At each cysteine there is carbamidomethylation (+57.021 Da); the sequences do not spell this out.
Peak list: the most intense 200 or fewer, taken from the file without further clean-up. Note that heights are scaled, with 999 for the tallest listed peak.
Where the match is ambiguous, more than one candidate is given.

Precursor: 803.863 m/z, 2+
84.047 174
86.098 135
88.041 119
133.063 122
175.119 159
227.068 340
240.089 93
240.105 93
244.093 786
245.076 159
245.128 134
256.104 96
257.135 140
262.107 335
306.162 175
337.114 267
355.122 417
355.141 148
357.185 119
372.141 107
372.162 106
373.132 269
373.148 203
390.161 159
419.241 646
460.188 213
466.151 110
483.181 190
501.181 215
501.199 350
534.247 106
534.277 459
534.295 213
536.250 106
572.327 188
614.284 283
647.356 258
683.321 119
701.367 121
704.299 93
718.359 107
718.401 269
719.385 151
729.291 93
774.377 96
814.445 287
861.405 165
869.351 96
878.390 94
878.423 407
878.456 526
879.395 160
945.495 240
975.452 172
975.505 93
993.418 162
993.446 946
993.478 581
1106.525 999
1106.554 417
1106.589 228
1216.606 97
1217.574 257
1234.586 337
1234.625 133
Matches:
1) [Acetyl]-SDQQLDCALDLMR (99%)
Calculated monoisotopic mass: 1605.7127 Da | Explained intensity: 55% | Bond coverage: 11 of 12 | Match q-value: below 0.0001 | From protein: F-actin-capping protein subunit beta (CAPZB, P47756) | Protein's organism: Homo sapiens | Measured neutral mass: 1605.711 Da | Order not fixed by the main ion series: S1-D2
Annotation: immonium L/I (86.10), y(1) (175.12), b(2)-H2O (227.07), int(DQ) (244.09), b(2) (245.08), y(2) (306.16), b(3)-H2O (355.12), b(3) (373.13), y(3) (419.24), int(LDCA) (460.19), b(4)-H2O (483.18), b(4) (501.20), y(4) (534.28), b(5) (614.28), y(5) (647.36), y(6)-NH3 (701.37), y(6) (718.40), b(6) (729.29), y(7)-NH3 (861.41), y(7) (878.42), y(8)-H2O (975.45), y(8) (993.45), y(9) (1106.53), y(10)-NH3 (1217.57), y(10) (1234.59)

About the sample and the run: organism=Homo sapiens. Experimental condition: material: induced pluripotent stem cells; strain: 32R1-P32. Enzyme used for proteolysis: trypsin. For these measurements the instrument was TripleTOF 5600.